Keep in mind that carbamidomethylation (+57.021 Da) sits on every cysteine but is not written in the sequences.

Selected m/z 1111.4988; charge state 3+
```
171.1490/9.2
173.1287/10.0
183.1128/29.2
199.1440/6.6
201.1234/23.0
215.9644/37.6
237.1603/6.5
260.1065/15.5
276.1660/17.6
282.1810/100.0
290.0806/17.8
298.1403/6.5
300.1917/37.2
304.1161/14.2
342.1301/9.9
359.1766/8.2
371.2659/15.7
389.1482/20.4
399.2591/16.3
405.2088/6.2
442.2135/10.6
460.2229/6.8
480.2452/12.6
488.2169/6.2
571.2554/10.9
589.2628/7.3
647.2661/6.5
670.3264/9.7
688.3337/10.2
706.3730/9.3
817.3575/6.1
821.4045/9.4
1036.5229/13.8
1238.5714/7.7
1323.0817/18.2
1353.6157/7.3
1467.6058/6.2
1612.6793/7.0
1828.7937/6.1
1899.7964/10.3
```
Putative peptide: VTVVCEPEDYAAVASEMQDSDSKDTSLETR
How sure: 0.90
Calculated monoisotopic mass: 3331.4708 Da
Error: +1.1 ppm
Share of listed intensity explained: 82%
Cleavages seen: 13 of 29
Organism: Bos taurus
Peak annotations:
```
171.1490/9.2 [int. VV-CO]
173.1287/10.0 [a2]
183.1128/29.2 [b2-H2O]
199.1440/6.6 [int. VV]
201.1234/23.0 [b2]
215.9644/37.6 [unassigned]
237.1603/6.5 [unassigned]
260.1065/15.5 [int. VC]
276.1660/17.6 [y2]
282.1810/100.0 [b3-H2O]
290.0806/17.8 [int. CE]
298.1403/6.5 [unassigned]
300.1917/37.2 [b3]
304.1161/14.2 [int. DTS]
342.1301/9.9 [int. PED]
359.1766/8.2 [int. VVC]
371.2659/15.7 [a4]
389.1482/20.4 [int. VCE]
399.2591/16.3 [b4]
405.2088/6.2 [y3]
442.2135/10.6 [unassigned]
460.2229/6.8 [int. TVVC]
480.2452/12.6 [unassigned]
488.2169/6.2 [int. VVCE]
571.2554/10.9 [unassigned]
589.2628/7.3 [unassigned]
647.2661/6.5 [int. PEDYAA]
670.3264/9.7 [b6-H2O]
688.3337/10.2 [b6]
706.3730/9.3 [y6]
817.3575/6.1 [unassigned]
821.4045/9.4 [y7]
1036.5229/13.8 [y9]
1238.5714/7.7 [y11]
1323.0817/18.2 [y24²⁺]
1353.6157/7.3 [y12]
1467.6058/6.2 [y26²⁺]
1612.6793/7.0 [unassigned]
1828.7937/6.1 [y16]
1899.7964/10.3 [y17]
```

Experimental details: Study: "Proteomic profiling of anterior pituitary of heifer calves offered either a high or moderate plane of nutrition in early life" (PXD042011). Organism of origin: Bos taurus. Experimental condition: material: anterior pituitary; time: 21 weeks of age. The enzyme used for digestion was trypsin. Instrument: Q Exactive HF; fragmentation: HCD.